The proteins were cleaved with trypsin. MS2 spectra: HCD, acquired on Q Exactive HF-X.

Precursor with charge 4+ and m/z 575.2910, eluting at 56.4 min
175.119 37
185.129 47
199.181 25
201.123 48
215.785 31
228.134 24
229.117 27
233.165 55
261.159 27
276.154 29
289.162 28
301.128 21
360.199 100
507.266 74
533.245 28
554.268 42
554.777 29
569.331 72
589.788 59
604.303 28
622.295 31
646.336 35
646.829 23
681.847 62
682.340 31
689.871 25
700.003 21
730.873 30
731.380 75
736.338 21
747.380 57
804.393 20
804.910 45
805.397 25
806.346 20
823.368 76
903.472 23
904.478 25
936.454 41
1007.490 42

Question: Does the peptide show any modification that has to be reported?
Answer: No, none to report.

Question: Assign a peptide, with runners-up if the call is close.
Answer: {"ALLNNSHLYHQAISNDFANR": "99%"}

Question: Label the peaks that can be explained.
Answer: 175.119 -> y1 +R; 289.162 -> y2 +N; 360.199 -> y3 +A; 507.266 -> y4 +F; 622.295 -> y5 +D; 736.338 -> y6 +N; 823.368 -> y7 +S; 936.454 -> y8 +I; 1007.490 -> y9 +A; 185.129 -> b2 +AL; 646.336 -> b11^2; 681.847 -> b12^2 +A; 806.346 -> y7-NH3

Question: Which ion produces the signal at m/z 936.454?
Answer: Identity of m/z 936.454: y8 - the last 8 residues (ISNDFANR), charge 1+.

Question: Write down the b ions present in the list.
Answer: b2, b11 and b12.